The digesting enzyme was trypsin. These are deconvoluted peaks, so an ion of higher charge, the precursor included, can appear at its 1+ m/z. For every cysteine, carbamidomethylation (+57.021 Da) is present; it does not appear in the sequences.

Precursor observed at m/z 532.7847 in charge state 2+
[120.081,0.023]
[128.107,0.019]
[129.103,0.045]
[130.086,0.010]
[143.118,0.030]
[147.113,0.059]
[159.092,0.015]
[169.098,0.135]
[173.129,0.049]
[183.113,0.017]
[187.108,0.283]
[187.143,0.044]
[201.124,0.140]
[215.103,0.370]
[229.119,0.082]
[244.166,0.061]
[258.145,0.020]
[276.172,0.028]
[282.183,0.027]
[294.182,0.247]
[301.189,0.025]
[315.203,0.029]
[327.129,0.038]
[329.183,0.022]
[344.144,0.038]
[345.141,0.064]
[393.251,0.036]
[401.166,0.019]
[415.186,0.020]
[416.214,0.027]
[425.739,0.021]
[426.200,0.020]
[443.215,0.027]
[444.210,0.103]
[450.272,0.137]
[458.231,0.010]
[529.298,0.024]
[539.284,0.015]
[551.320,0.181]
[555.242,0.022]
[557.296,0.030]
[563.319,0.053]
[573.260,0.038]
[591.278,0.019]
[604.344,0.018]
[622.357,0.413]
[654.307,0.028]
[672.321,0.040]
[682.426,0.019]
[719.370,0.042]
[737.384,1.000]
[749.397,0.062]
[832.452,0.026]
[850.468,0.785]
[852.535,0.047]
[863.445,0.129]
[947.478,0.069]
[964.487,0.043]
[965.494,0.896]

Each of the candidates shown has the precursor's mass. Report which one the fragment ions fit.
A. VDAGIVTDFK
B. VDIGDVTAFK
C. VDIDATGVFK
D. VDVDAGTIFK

C, VDIDATGVFK. Ion matches (b and y): 6 for A, 7 for B, 13 for C and 6 for D.

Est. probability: 99%
Labelled peaks:
120.081 → immonium F
129.103 → y1-H2O
130.086 → y1-NH3
147.113 → y1
187.108 → a2
201.124 → internal DI-CO
215.103 → b2
229.119 → internal DI
258.145 → internal TGV
276.172 → y2-H2O
294.182 → y2
329.183 → internal ATGV
344.144 → internal DID
345.141 → internal DATG
393.251 → y3
415.186 → internal DIDA
425.739 → y8^2+
443.215 → b4
450.272 → y4
551.320 → y5
604.344 → y6-H2O
622.357 → y6
654.307 → b7-H2O
672.321 → b7
719.370 → y7-H2O
737.384 → y7
832.452 → y8-H2O
850.468 → y8
947.478 → y9-H2O
965.494 → y9